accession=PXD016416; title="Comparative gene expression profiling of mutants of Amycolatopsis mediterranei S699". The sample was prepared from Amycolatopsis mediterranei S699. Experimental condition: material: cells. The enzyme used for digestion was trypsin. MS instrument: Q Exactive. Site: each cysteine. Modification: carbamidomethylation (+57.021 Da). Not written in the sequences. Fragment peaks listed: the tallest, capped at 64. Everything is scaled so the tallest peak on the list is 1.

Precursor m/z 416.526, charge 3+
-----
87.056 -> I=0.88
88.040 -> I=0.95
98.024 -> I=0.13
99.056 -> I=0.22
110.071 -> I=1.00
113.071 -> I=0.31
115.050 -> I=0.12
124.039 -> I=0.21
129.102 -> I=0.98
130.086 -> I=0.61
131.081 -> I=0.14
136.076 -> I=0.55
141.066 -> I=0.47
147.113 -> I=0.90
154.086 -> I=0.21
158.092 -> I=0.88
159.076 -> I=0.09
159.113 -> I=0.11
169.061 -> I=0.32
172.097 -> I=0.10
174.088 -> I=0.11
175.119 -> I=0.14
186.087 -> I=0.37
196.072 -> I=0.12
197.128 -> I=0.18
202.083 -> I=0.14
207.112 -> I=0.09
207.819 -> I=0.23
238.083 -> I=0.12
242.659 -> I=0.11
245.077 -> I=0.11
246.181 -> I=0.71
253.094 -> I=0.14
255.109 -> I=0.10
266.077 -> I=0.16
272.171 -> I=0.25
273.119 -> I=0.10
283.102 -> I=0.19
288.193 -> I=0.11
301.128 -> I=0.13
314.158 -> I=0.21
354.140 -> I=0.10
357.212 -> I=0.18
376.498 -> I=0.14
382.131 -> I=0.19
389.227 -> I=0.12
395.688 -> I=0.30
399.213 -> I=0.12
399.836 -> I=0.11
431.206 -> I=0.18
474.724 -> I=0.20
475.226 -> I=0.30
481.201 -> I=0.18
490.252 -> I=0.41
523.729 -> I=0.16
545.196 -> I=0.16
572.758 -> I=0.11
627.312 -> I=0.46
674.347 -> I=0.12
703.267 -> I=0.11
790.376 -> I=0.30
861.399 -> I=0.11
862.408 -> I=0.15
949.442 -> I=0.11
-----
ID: NANSAYHDEVK
Match probability: 99%
Elemental formula: C52H78N16O20
Theoretical neutral mass: 1246.5578 Da
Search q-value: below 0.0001
Source protein: Small ribosomal subunit protein uS8 (rpsH, A0A9R0NRA1)
Position in protein: 16-26
Organism: Amycolatopsis mediterranei
Precursor neutral mass: 1246.556 Da
Fragment assignments:
-----
87.056 -> I=0.88 (a1)
88.040 -> I=0.95 (D immonium)
98.024 -> I=0.13 (none)
99.056 -> I=0.22 (none)
110.071 -> I=1.00 (H immonium)
113.071 -> I=0.31 (none)
115.050 -> I=0.12 (none)
124.039 -> I=0.21 (none)
129.102 -> I=0.98 (y1-H2O)
130.086 -> I=0.61 (y1-NH3)
131.081 -> I=0.14 (int(SA-CO))
136.076 -> I=0.55 (Y immonium)
141.066 -> I=0.47 (int(SA-H2O))
147.113 -> I=0.90 (y1)
154.086 -> I=0.21 (none)
158.092 -> I=0.88 (a2)
159.076 -> I=0.09 (int(SA))
159.113 -> I=0.11 (none)
169.061 -> I=0.32 (b2-NH3)
172.097 -> I=0.10 (none)
174.088 -> I=0.11 (int(NS-CO))
175.119 -> I=0.14 (none)
186.087 -> I=0.37 (b2)
196.072 -> I=0.12 (none)
197.128 -> I=0.18 (none)
202.083 -> I=0.14 (int(NS))
207.112 -> I=0.09 (none)
207.819 -> I=0.23 (none)
238.083 -> I=0.12 (none)
242.659 -> I=0.11 (none)
245.077 -> I=0.11 (int(DE))
246.181 -> I=0.71 (y2)
253.094 -> I=0.14 (int(HD))
255.109 -> I=0.10 (int(ANS-H2O))
266.077 -> I=0.16 (none)
272.171 -> I=0.25 (none)
273.119 -> I=0.10 (int(ANS))
283.102 -> I=0.19 (b3-NH3)
288.193 -> I=0.11 (none)
301.128 -> I=0.13 (int(YH))
314.158 -> I=0.21 (y5^2)
354.140 -> I=0.10 (none)
357.212 -> I=0.18 (y3-H2O)
376.498 -> I=0.14 (none)
382.131 -> I=0.19 (none)
389.227 -> I=0.12 (none)
395.688 -> I=0.30 (y6^2)
399.213 -> I=0.12 (none)
399.836 -> I=0.11 (none)
431.206 -> I=0.18 (y7^2)
474.724 -> I=0.20 (y8^2)
475.226 -> I=0.30 (none)
481.201 -> I=0.18 (int(HDEV))
490.252 -> I=0.41 (y4)
523.729 -> I=0.16 (none)
545.196 -> I=0.16 (int(YHDE))
572.758 -> I=0.11 (none)
627.312 -> I=0.46 (y5)
674.347 -> I=0.12 (none)
703.267 -> I=0.11 (none)
790.376 -> I=0.30 (y6)
861.399 -> I=0.11 (y7)
862.408 -> I=0.15 (none)
949.442 -> I=0.11 (none)
-----